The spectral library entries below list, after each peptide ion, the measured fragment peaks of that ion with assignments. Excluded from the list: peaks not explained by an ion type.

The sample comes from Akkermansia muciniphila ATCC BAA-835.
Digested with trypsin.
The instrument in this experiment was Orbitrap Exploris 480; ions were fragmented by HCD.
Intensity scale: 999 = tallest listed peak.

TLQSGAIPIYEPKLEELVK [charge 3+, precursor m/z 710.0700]
101.0709=307 "imm Q"
129.1021=191 "y1-H2O"
136.0754=66 "imm Y"
147.1128=95 "y1"
183.1489=94 "int IP-CO"
187.1439=817 "a2"
211.1448=70 "int IP"
215.1387=208 "b2"
216.0977=212 "int QS"
242.1483=56 "int LQ"
246.1817=44 "y2"
329.1816=80 "int LQS"
339.2015=153 "int GAIP"
343.1959=73 "b3"
344.1562=139 "int QSGA"
412.2181=86 "b4-H2O"
478.2944=60 "y8²⁺"
503.2511=77 "int PIYE"
624.3458=62 "y10²⁺"
729.4156=999 "y12²⁺"
785.9608=79 "y13²⁺"
786.4659=84 "y13²⁺+i"
849.9811=74 "y15²⁺"
893.5027=101 "y16²⁺"
894.0014=122 "y16²⁺+i"
949.0239=87 "y17-NH3²⁺"
955.5818=201 "y8"
1084.6294=73 "y9"
1247.6886=150 "y10"
1457.8265=473 "y12"
Certainty: 0.99

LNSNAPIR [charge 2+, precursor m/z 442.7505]
158.0925=12 "y1-NH3"
174.0872=20 "int NS-CO"
175.1189=110 "y1"
200.1393=72 "a2"
202.0822=52 "int NS"
211.1076=124 "b2-NH3"
228.1340=192 "b2"
288.2038=26 "y2"
315.1651=26 "b3"
368.2289=82 "y3-NH3"
377.2029=62 "y7-H2O²⁺"
377.6980=30 "y7-NH3²⁺"
385.2554=369 "y3"
387.1601=16 "int NSNA"
412.1818=29 "b4-NH3"
433.7470=22 "p-H2O²⁺"
434.2383=23 "p-NH3²⁺"
439.2649=27 "y4-NH3"
456.2926=278 "y4"
483.2177=24 "b5-NH3"
500.2481=13 "b5"
553.3075=29 "y5-NH3"
570.3353=244 "y5"
639.3555=34 "y6-H2O"
640.3426=44 "y6-NH3"
657.3671=999 "y6"
753.4026=66 "y7-H2O"
754.3851=173 "y7-NH3"
771.4104=540 "y7"
Certainty: 0.99